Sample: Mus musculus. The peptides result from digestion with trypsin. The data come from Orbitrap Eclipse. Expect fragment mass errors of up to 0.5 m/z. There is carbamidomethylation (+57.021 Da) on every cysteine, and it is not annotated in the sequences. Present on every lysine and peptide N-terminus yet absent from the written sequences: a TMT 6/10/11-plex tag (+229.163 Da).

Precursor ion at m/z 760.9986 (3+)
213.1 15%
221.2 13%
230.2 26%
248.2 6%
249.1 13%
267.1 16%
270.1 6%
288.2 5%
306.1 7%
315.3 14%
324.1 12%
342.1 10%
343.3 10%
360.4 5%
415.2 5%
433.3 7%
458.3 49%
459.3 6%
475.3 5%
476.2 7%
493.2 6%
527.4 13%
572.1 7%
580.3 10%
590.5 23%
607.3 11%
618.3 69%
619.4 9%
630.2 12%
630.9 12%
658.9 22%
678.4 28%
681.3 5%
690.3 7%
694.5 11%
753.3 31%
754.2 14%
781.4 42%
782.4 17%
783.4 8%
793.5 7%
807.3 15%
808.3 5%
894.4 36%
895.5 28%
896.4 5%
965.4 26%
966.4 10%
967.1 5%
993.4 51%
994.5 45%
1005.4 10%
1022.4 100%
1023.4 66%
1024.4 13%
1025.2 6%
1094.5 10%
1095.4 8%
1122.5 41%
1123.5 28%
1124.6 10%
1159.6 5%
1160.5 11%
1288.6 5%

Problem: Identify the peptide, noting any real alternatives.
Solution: IDCYPDEHGASEANCSAR
Match confidence: 99%

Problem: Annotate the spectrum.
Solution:
- 315.3: a1
- 458.3: b2
- 459.3: b2 M+1
- 475.3: y4-H2O
- 476.2: y4-NH3
- 493.2: y4
- 580.3: y11²⁺
- 607.3: y5
- 618.3: b3
- 619.4: b3 M+1
- 630.2: b8²⁺
- 658.9: b9²⁺
- 678.4: y6
- 694.5: b10²⁺
- 781.4: b4
- 782.4: b4 M+1
- 793.5: b12-H2O²⁺
- 807.3: y7
- 808.3: y7 M+1
- 894.4: y8
- 965.4: y9
- 966.4: y9 M+1
- 993.4: b6
- 1005.4: y10-NH3
- 1022.4: y10
- 1023.4: y10 M+1
- 1094.5: a7
- 1122.5: b7
- 1123.5: b7 M+1
- 1159.6: y11
- 1288.6: y12

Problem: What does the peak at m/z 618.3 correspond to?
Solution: The ion at m/z 618.3 is b3, corresponding to the first 3 residues (IDC), charge 1+.

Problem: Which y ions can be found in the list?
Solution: y4, y5, y6, y7, y8, y9, y10, y11 and y12.

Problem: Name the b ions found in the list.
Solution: b2, b3, b4, b6, b7, b8, b9 and b10.